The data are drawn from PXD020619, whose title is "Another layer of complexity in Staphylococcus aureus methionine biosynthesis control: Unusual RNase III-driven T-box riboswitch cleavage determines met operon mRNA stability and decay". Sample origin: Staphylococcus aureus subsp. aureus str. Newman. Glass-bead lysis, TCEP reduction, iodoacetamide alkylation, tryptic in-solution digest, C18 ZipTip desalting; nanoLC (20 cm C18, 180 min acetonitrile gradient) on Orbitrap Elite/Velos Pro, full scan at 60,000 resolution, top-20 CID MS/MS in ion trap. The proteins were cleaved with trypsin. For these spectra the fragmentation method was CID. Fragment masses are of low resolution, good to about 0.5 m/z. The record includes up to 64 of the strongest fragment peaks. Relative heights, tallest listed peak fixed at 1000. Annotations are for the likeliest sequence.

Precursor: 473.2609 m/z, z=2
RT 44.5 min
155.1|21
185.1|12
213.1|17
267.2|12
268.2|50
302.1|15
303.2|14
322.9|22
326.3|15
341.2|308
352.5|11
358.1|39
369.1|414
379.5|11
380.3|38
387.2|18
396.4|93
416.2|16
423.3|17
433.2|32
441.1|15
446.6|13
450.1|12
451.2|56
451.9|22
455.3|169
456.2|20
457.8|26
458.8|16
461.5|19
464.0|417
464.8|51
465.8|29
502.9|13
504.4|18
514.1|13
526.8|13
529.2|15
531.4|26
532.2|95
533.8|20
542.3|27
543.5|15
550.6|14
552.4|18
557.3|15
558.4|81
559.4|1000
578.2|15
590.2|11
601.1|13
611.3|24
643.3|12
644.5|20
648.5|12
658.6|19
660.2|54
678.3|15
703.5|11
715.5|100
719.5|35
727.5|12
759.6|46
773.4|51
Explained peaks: 155.1: y1, 268.2: y2, 369.1: b4-H2O, 396.4: y3, 464.0: prec-H2O(2+), 532.2: b5-H2O, 542.3: y4-NH3, 559.4: y4, 660.2: b6-H2O, 715.5: y6, 773.4: b7-H2O
Interpretation: ETGVYQLK(+8.01)
Probability: 99%
Alternative assignments: none close
Molecular formula: C36[13C]6H68N8[15N]2O14
Monoisotopic mass: 944.5058 Da
Precursor mass error: +1.5 ppm
Stretches of unproven order: E1-T2, G3-V4